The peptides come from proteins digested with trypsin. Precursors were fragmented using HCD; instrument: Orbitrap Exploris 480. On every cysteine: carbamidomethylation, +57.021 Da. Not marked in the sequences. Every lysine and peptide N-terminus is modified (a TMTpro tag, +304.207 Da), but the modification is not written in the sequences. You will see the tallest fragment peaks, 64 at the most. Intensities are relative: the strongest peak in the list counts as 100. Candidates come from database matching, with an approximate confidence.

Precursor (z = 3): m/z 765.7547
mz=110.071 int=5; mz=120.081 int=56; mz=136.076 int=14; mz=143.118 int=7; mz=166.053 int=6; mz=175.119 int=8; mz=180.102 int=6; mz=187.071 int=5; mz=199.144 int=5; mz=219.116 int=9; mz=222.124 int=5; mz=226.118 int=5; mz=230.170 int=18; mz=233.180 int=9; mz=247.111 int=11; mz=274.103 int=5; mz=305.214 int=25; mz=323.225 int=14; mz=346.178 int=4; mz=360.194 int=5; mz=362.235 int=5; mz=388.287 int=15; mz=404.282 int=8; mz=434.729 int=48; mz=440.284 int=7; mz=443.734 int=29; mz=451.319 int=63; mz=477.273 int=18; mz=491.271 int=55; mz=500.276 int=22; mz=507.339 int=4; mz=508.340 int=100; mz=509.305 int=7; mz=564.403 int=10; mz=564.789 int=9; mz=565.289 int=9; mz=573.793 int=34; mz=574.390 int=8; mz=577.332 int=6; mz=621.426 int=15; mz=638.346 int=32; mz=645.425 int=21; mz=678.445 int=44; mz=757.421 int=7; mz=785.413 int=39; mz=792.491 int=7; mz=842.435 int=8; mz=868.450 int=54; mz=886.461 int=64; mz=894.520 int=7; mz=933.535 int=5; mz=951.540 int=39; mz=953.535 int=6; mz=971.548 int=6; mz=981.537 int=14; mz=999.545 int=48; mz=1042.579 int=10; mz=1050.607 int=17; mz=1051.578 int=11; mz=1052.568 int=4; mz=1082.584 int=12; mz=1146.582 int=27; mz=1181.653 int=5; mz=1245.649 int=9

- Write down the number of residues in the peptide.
  Residue count: 16.

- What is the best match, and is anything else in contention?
  1. GFEFTLM(+15.99)VVGESGLGK | 99%

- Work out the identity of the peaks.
  451.319	y_1
508.340	y_2
621.426	y_3
678.445	y_4
894.520	y_6
951.540	y_7
1050.607	y_8
362.235	b_1
509.305	b_2
638.346	b_3
785.413	b_4
886.461	b_5
999.545	b_6
1146.582	b_7
1245.649	b_8
933.535	y_7-H2O
868.450	b_5-H2O
981.537	b_6-H2O
1082.584	b_7-CH4SO
1181.653	b_8-CH4SO
757.421	a_4
971.548	a_6
187.071	int GE
199.144	int VV
219.116	int M(+15.99)V-CO
247.111	int M(+15.99)V
274.103	int GES
346.178	int M(+15.99)VV
360.194	int LM(+15.99)V
120.081	imm F
305.214	cleaved tag